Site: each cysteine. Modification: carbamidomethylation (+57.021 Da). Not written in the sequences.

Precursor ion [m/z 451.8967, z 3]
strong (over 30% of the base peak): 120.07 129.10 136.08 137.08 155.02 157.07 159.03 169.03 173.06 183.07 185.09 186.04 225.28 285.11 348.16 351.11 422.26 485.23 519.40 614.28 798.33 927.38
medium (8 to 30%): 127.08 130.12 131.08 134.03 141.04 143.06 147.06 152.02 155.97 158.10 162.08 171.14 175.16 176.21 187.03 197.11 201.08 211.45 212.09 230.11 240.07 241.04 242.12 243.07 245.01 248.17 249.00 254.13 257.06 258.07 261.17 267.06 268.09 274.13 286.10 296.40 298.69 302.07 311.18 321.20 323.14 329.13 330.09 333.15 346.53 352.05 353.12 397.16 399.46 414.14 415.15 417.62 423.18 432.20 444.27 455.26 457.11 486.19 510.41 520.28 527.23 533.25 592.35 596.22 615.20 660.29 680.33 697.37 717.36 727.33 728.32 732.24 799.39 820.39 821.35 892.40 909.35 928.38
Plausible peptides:
1. GQLQEAIEHYR(+10) | 99%
Formula: C52[13C]6H90N14[15N]4O19
Intensity explained: 22%
Cleavages seen: 7 of 10
Measured neutral mass: 1352.668 Da
Peak labels: y1+ (185.09), y2+ (348.16), y3+ (485.23), y4+ (614.28), y5+ (727.33), y6+ (798.33), y7+ (927.38), y4-H2O+ (596.22), b2-NH3+ (169.03), imm Y (136.08), y3+ M+1 (486.19), y4+ M+1 (615.20), y5+ M+1 (728.32), y6+ M+1 (799.39), y7+ M+1 (928.38)

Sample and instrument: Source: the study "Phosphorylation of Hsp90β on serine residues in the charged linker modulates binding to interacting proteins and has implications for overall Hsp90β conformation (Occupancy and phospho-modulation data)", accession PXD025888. Species: Homo sapiens. MS instrument: Orbitrap Fusion. Low-resolution MS/MS; allow 0.5 m/z on fragment masses.